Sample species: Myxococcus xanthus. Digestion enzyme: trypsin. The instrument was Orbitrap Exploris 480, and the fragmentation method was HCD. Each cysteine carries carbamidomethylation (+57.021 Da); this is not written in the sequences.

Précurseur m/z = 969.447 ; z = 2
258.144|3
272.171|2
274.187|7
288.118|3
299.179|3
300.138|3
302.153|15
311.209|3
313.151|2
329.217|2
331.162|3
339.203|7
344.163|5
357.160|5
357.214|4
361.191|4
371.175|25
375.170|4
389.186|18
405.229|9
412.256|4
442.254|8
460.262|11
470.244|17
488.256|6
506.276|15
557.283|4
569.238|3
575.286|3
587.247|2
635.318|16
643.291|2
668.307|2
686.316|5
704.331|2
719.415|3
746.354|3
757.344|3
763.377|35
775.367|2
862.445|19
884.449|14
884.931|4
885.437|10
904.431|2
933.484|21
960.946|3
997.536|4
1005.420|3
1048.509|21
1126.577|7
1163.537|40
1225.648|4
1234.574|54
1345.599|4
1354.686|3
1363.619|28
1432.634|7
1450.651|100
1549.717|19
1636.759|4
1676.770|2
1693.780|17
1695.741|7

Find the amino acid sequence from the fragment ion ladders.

Precursor m/z = 969.447, charge = 2+, neutral mass = 1936.879 Da.

y ladder as read from the C-terminus, with water plus a proton (19.018) as the base:
y2 274.187: +255.169 = a gap that could be R + V
y3 405.229: +131.042 = M
y4 506.276: +101.047 = T
y5 635.318: +129.042 = E
y6 763.377: +128.059 = Q
y7 862.445: +99.068 = V
y8 933.484: +71.039 = A
y9 1048.509: +115.025 = D
y10 1163.537: +115.028 = D
y11 1234.574: +71.037 = A
y12 1363.619: +129.045 = E
y13 1450.651: +87.032 = S
y14 1549.717: +99.066 = V
y15 1636.759: +87.042 = S
y16 1693.780: +57.021 = G
Step from the final y ion to the whole peptide (MH+): 244.11 = a gap that could be F + P, or L/I + M, or M(+15.99) + P

The b series is read from the N-terminus and starts from a proton (1.007):
b? 302.153: +301.146 = a gap, not read here
b? 389.186: +87.033 = S
b? 488.256: +99.070 = V
b? 575.286: +87.030 = S
b? 704.331: +129.045 = E
b? 775.367: +71.036 = A
b? 1005.420: +230.053 = maybe D + D
b? 1432.634: +427.214 = a gap, not read here

From these steps alone: <gap 244.11>GSVSEADDAVQETM<gap 255.169>.

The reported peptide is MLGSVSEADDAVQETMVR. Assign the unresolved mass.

244.11 = ML (calculated 244.125)
255.169 = VR (calculated 255.170)
The peptide's calculated mass is 1936.887 Da.

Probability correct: 0.99
Matched peaks: 274.187 y(2) +VR; 405.229 y(3) +M; 506.276 y(4) +T; 635.318 y(5) +E; 763.377 y(6) +Q; 862.445 y(7) +V; 933.484 y(8) +A; 1048.509 y(9) +D; 1163.537 y(10) +D; 1234.574 y(11) +A; 1363.619 y(12) +E; 1450.651 y(13) +S; 1549.717 y(14) +V; 1636.759 y(15) +S; 1693.780 y(16) +G; 302.153 b(3) +MLG; 389.186 b(4) +S; 488.256 b(5) +V; 575.286 b(6) +S; 704.331 b(7) +E; 775.367 b(8) +A; 1005.420 b(10) +DD; 1432.634 b(14); 746.354 y(6)-NH3; 1345.599 y(12)-H2O; 371.175 b(4)-H2O; 470.244 b(5)-H2O; 686.316 b(7)-H2O; 361.191 a(4); 460.262 a(5); 960.946 p-NH3^2; 258.144 int. LGS; 288.118 int. SEA; 331.162 int. GSVS; 357.214 int. LGSV